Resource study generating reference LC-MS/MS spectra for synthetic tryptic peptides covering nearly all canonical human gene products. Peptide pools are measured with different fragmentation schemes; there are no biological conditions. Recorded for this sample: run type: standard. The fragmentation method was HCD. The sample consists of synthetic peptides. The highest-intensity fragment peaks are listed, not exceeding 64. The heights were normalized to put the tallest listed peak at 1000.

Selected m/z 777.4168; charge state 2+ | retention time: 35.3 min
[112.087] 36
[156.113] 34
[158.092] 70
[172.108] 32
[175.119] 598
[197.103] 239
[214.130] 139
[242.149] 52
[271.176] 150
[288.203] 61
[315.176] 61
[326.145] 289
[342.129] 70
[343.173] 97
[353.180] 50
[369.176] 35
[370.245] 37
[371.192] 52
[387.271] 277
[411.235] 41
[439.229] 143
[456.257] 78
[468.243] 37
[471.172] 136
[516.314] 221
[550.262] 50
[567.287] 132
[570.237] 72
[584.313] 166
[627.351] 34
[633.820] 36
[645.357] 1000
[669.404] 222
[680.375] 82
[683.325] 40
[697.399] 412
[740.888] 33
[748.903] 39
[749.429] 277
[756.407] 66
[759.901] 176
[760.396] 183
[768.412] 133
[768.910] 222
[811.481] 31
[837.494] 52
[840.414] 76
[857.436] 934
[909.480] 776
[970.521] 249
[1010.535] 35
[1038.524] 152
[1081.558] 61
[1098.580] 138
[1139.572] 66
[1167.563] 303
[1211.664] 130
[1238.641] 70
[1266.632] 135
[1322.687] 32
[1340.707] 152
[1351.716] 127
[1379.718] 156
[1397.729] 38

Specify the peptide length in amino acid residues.
The peptide has 13 residues.

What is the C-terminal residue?
R, arginine.

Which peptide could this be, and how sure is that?
GRELQIPDEEVLR (confidence 99%)

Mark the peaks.
645.357  y(5)
857.436  y(7)
909.480  b(8)
175.119  y(1)
697.399  b(6)
1167.563  b(10)
326.145  b(3)-17
387.271  y(3)
970.521  y(8)
197.103  b(2)-17
669.404  a(6)
768.910  prec-17^2+
516.314  y(4)
584.313  b(5)
1379.718  b(12)
1340.707  y(11)
1038.524  b(9)
271.176  y(2)-17
439.229  b(4)-17
214.130  b(2)
1098.580  y(9)
471.172  internal PDEE
1266.632  b(11)
768.412  prec-18^2+
567.287  b(5)-17
1211.664  y(10)
1351.716  a(12)
343.173  b(3)
680.375  b(6)-17
456.257  b(4)
840.414  y(7)-17
570.237  internal PDEEV
342.129  internal PDE
158.092  y(1)-17
1238.641  a(11)
1139.572  a(10)
288.203  y(2)
315.176  a(3)
1081.558  y(9)-17
371.192  internal ELQ
242.149  internal LQ
353.180  internal ELQ-18
683.325  internal PDEEVL
748.903  y(12)^2+
370.245  y(3)-17
633.820  b(11)^2+
112.087  R-17 immonium
627.351  y(5)-18
1322.687  y(11)-18

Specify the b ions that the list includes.
b2, b3, b4, b5, b6, b8, b9, b10, b11 and b12.

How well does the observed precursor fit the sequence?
-1.2 ppm, based on a calculated m/z of 777.4177.